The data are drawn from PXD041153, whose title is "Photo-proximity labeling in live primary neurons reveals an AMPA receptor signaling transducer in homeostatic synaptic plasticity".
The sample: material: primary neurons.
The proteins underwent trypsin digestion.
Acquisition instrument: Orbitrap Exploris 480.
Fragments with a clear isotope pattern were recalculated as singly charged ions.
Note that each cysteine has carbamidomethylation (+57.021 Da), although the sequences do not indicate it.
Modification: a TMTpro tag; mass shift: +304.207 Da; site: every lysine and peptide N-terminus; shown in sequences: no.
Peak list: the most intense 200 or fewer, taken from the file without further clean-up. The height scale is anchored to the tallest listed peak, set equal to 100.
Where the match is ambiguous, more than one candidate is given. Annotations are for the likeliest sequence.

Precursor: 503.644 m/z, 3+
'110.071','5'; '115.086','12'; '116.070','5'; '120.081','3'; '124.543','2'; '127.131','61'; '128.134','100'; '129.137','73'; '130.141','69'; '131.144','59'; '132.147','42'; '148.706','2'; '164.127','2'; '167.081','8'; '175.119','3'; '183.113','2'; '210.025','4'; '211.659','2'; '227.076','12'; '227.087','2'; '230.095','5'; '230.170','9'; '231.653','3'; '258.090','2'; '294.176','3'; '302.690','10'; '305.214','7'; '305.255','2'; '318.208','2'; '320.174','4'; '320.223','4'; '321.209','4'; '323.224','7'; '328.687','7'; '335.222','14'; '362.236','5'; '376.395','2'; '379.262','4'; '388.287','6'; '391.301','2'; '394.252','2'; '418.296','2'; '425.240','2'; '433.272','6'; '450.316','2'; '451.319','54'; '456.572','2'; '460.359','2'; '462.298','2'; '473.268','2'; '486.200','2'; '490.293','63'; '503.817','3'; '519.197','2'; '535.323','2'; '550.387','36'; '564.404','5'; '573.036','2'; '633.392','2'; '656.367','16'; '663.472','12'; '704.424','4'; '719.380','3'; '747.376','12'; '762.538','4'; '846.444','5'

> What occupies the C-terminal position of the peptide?
K = lysine.

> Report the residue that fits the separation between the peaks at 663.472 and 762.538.
Difference 99.066, in line with valine (V) (residue mass 99.068).

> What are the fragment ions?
[(128.134, "reporter"), (129.137, "reporter"), (130.141, "reporter"), (490.293, "b2"), (127.131, "reporter"), (131.144, "reporter"), (451.319, "y1"), (132.147, "reporter"), (550.387, "y2"), (747.376, "b4"), (663.472, "y3"), (305.214, "cleaved tag"), (230.095, "internal PC-CO"), (362.236, "b1"), (846.444, "b5"), (762.538, "y4"), (719.380, "a4"), (473.268, "b2-NH3"), (258.090, "internal PC"), (462.298, "a2")]

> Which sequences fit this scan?
GQPCVLVK [99%]